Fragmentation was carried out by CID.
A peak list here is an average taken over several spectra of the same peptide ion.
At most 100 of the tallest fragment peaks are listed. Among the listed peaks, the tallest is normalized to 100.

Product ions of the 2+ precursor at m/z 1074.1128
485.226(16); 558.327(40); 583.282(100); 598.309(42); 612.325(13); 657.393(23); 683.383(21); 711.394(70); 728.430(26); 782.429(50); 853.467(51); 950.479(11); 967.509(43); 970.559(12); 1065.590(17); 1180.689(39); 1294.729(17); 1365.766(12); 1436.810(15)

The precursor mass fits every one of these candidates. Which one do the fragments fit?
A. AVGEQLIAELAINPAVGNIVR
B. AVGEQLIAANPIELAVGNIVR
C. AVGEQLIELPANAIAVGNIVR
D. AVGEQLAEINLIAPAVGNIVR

Candidate B, AVGEQLIAANPIELAVGNIVR. Matched fragment ions of the b and y series: 10 for A, 15 for B, 7 for C and 5 for D.

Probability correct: 99%
Peak labels:
| m/z | ion |
|---|---|
| 485.226 | b5 |
| 558.327 | y5 |
| 598.309 | b6 |
| 657.393 | y6 |
| 683.383 | y13++ |
| 711.394 | b7 |
| 728.430 | y7 |
| 782.429 | b8 |
| 853.467 | b9 |
| 950.479 | b10-NH3 |
| 967.509 | b10 |
| 970.559 | y9 |
| 1065.590 | precursor-NH3++ |
| 1180.689 | y11 |
| 1294.729 | y12 |
| 1365.766 | y13 |
| 1436.810 | y14 |